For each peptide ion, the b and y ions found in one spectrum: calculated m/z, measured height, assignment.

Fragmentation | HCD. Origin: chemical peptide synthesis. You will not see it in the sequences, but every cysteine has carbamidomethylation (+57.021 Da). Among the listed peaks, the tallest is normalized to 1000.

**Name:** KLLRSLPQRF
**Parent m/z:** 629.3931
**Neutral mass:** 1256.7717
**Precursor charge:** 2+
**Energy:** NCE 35
m/z intensidad asignación
166.086 558 y1
242.186 220 b2
322.187 201 y2
355.270 127 b3
356.247 71 b6++
404.774 92 b7++
452.262 114 y7++
468.803 150 b8++
508.804 251 y8++
511.371 369 b4
546.854 1000 b9++
565.346 123 y9++
598.404 230 b5
660.383 263 y5
711.488 728 b6
747.415 928 y6
808.540 91 b7
903.516 50 y7
936.599 450 b8

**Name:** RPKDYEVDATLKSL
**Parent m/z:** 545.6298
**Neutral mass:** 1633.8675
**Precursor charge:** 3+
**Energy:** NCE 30
m/z intensidad asignación
132.102 438 y1
219.134 1000 y2
249.145 81 b4++
254.161 305 b2
281.184 55 y5++
330.677 178 b5++
347.229 713 y3
374.216 62 y7++
382.256 142 b3
395.198 548 b6++
423.750 50 y8++
444.732 654 b7++
460.313 318 y4
497.283 450 b4
502.246 947 b8++
537.764 157 b9++
561.361 526 y5
588.288 203 b10++
627.317 82 y11++
632.398 517 y6
644.830 109 b11++
660.346 181 b5
708.878 80 b12++
747.425 859 y7
752.394 38 b13++
789.389 738 b6
846.493 230 y8
888.457 134 b7
1003.484 108 b8
1175.569 62 b10
1288.653 81 b11

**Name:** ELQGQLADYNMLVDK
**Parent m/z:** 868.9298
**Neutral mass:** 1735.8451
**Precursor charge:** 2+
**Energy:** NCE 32
m/z intensidad asignación
147.113 176 y1
243.134 153 b2
262.140 445 y2
361.208 310 y3
371.193 171 b3
428.214 86 b4
474.292 256 y4
556.273 99 b5
605.333 166 y5
669.357 53 b6
719.376 200 y6
804.409 51 y14++
882.439 360 y7
997.466 520 y8
1068.503 1000 y9
1181.587 574 y10
1309.646 70 y11
1366.667 521 y12

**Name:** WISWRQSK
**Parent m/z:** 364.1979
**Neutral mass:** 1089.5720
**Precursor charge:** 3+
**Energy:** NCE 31
m/z intensidad asignación
147.113 215 y1
234.145 80 y2
259.656 46 y4++
352.696 188 y5++
362.203 40 y3
387.203 79 b3
396.212 671 y6++
452.754 210 y7++
518.305 296 y4
704.384 400 y5
791.416 1000 y6

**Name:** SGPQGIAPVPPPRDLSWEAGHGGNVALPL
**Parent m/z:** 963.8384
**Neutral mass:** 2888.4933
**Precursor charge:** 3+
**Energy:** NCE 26
m/z intensidad asignación
229.155 1000 y2
342.239 37 y3
370.172 38 b4
427.194 41 b5
540.278 61 b6
611.315 98 b7
708.367 15 b8
807.436 87 b9
878.462 14 b17++
1042.040 123 y20++
1075.542 41 b21++
1132.564 19 b23++
1140.100 105 y22++
1175.619 84 y23++
1189.585 31 b24++
1239.120 79 b25++
1260.672 63 y25++
1274.638 209 b26++
1320.670 15 y13
1331.180 447 b27++

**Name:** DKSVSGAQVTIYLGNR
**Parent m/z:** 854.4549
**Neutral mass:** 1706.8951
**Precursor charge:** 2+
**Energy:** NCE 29
m/z intensidad asignación
175.119 374 y1
244.129 327 b2
331.161 325 b3
430.230 216 b4
622.331 223 y5
796.941 209 y15++
836.462 890 y7
935.531 257 y8
1063.589 202 y9
1134.627 287 y10
1191.648 566 y11
1278.680 1000 y12
1377.749 360 y13
1464.781 465 y14

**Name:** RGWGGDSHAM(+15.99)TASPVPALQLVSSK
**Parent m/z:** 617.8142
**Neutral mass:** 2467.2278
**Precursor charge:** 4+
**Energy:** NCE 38
m/z intensidad asignación
147.113 448 y1
229.119 88 b4++
234.145 262 y2
285.128 133 b8+++
321.177 539 y3
420.245 326 y4
427.189 443 b8++
444.191 77 b13+++
462.707 583 b9++
471.785 799 y9++
533.329 376 y5
536.225 970 b10++
586.749 670 b11++
622.267 549 b12++
629.279 441 b6
661.388 330 y6
665.783 981 b13++
714.310 240 b14++
716.311 170 b7
763.844 202 b15++
774.472 590 y7
845.509 476 y8
853.370 244 b8
924.407 297 b9
942.562 1000 y9

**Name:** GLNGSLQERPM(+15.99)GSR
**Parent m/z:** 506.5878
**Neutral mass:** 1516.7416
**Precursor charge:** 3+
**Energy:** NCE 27
m/z intensidad asignación
171.113 112 b2
175.119 20 y1
285.156 26 b3
360.185 39 y6++
424.706 77 y7++
488.735 144 y8++
545.277 184 y9++
563.261 17 y5
588.793 132 y10++
617.304 379 y11++
674.325 1000 y12++

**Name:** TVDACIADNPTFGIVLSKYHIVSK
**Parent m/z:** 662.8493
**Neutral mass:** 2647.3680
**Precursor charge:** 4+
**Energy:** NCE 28
m/z intensidad asignación
147.113 261 y1
201.123 820 b2
234.145 94 y2
316.150 291 b3
333.213 140 y3
387.187 108 b4
446.297 73 y4
481.277 48 y8++
547.218 237 b5
563.663 344 y15+++
587.353 112 y10++
601.677 78 y16+++
660.302 167 b6
672.406 280 y12++
745.940 559 y13++
796.464 205 y14++
816.758 60 y22+++
844.990 1000 y15++
902.012 181 y16++
959.525 280 y17++
960.409 99 b9
961.547 178 y8
995.044 350 y18++
1051.586 161 y19++
1074.631 105 y9
1173.699 82 y10
1343.805 43 y12

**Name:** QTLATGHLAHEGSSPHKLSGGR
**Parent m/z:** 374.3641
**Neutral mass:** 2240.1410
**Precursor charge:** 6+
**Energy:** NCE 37
m/z intensidad asignación
175.119 515 y1
232.140 92 y2
252.149 43 y7+++
289.162 291 y3
309.190 47 y6++
376.194 861 y4
377.720 223 y7++
426.246 130 y8++
489.278 1000 y5
541.789 71 y11++
606.310 42 y12++
617.373 543 y6
674.839 32 y13++
710.358 34 y14++
754.432 140 y7
851.485 122 y8
938.517 42 y9
1082.570 63 y11